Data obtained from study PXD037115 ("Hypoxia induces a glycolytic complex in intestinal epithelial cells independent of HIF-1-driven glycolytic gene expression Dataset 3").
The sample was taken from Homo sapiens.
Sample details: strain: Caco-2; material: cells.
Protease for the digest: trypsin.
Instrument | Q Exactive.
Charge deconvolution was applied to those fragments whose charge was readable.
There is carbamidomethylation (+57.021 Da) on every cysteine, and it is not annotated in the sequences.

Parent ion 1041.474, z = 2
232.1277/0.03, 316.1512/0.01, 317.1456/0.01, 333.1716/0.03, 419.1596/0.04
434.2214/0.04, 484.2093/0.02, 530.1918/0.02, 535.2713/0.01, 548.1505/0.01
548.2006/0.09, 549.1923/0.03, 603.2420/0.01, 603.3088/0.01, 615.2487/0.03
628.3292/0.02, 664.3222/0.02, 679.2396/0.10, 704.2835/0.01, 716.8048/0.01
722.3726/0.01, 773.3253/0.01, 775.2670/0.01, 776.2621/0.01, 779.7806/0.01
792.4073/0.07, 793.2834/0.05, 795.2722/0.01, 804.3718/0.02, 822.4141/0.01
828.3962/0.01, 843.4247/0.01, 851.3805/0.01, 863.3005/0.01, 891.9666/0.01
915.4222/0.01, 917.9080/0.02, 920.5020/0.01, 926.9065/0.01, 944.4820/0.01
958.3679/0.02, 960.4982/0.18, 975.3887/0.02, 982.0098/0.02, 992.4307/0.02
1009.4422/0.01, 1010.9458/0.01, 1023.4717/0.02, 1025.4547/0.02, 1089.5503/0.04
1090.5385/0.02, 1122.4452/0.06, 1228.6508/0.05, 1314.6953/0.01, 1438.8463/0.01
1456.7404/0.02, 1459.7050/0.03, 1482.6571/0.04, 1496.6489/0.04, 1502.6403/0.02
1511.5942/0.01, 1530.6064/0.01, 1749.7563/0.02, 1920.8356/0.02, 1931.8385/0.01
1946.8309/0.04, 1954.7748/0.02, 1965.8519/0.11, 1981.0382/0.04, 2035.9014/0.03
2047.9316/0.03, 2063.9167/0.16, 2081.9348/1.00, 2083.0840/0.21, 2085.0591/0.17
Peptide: DGVM(ox)EMNSIEPAKETTTNV
Confidence in the match: confident, 99%
Modifications: oxidation on M4; Theoretical neutral mass: 2080.9293 Da; Bond coverage: 12 of 18; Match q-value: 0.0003; Organism: Homo sapiens; Observed mass: 2080.933 Da
Peak annotations:
232.1277 → y2
333.1716 → y3
434.2214 → y4
535.2713 → y5
664.3222 → y6
792.4073 → y7
960.4982 → y9
1089.5503 → y10
419.1596 → b4
548.2006 → b5
679.2396 → b6
793.2834 → b7
1122.4452 → b10
1749.7563 → b16
316.1512 → y3-17
530.1918 → b5-18
775.2670 → b7-18
776.2621 → b7-17
863.3005 → b8-17
975.3887 → b9-18
1946.8309 → b18-18
2081.9348 → prec
317.1456 → internal TTN
628.3292 → internal PAKETT